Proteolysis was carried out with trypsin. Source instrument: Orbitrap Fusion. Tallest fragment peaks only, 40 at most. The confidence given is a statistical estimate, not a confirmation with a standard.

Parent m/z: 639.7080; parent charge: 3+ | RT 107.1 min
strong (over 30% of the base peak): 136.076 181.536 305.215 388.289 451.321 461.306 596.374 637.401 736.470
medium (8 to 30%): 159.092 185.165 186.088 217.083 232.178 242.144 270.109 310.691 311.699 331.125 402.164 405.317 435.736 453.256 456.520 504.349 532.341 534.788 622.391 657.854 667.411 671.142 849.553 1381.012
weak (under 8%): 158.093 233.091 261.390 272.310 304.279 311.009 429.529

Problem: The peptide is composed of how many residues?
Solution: The peptide is 11 residues long.

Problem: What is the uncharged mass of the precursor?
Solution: M = (m/z − 1.00728) × 3 = 1916.102 Da.

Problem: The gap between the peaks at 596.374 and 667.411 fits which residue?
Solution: Delta = 71.037; match: alanine (A) (residue mass 71.037).

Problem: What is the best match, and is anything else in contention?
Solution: YK(tmtpro)ASENAIVWK(tmtpro)
Chance of being right: 0.99

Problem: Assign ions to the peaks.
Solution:
136.076	imm(Y)
158.093	int(NA-CO)
159.092	imm(W)
186.088	int(NA)
217.083	int(SE)
305.215	cleaved tag
310.691	y_2-NH3 2+
331.125	int(SEN)
402.164	int(ASEN)
451.321	y_1
504.349	int(K(tmtpro)A)
534.788	b_7 2+
596.374	b_2
637.401	y_2
667.411	b_3
736.470	y_3
849.553	y_4

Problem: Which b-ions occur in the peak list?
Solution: b2, b3 and b7.

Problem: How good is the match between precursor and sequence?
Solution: Theoretical m/z = 639.7078, thus error = +0.3 ppm.